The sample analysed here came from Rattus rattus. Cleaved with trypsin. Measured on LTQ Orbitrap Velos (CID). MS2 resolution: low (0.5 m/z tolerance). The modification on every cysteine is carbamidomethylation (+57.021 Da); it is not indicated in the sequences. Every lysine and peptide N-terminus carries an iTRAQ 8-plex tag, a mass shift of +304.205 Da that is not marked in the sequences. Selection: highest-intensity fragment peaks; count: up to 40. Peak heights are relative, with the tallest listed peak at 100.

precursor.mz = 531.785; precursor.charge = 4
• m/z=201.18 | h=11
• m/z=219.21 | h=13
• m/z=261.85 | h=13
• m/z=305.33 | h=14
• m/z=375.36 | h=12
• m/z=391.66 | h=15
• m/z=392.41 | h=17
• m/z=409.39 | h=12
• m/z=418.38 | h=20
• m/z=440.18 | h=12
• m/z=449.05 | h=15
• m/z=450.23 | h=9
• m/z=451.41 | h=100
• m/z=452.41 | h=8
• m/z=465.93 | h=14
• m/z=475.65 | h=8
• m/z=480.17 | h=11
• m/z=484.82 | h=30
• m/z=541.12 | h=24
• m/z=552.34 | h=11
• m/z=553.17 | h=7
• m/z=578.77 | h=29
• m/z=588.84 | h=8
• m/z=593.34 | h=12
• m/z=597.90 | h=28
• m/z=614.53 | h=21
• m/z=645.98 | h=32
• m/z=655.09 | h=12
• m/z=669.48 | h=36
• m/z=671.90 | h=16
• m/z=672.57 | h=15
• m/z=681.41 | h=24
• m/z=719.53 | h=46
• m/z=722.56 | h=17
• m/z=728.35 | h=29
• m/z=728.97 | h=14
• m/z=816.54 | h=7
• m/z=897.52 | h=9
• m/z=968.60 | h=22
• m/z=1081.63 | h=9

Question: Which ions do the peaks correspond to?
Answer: 451.41 -> y1 +K | 261.85 -> y2 2+ +A | 669.48 -> y3 +F | 816.54 -> y4 +F | 465.93 -> y5 2+ +N | 614.53 -> y8 2+ +ALI | 671.90 -> y9 2+ +D | 722.56 -> y10 2+ +T | 392.41 -> b1 +S | 552.34 -> b2 +C | 681.41 -> b3 +E | 897.52 -> b5 +TD | 968.60 -> b6 +A | 484.82 -> b6 2+ | 1081.63 -> b7 +L | 597.90 -> b8 2+ +I | 655.09 -> b9 2+ +N | 728.35 -> b10 2+ +F | 475.65 -> b6-H2O 2+ | 588.84 -> b8-H2O 2+ | 645.98 -> b9-H2O 2+ | 719.53 -> b10-H2O 2+ | 452.41 -> y1 isotope

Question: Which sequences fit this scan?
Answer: SCETDALINFFAK
Certainty: high

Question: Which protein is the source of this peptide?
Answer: SEC24 homolog D, COPII coat complex component (ENSRNOG00000070921, A0A8I6AII2, Rattus norvegicus), residues 799 to 811 (not unique: other genes encoding it, 2).

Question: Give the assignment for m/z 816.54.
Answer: The m/z 816.54 peak is y4, meaning the last 4 residues (FFAK), charge 1+.

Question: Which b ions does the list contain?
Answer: b1, b2, b3, b5, b6, b7, b8, b9 and b10.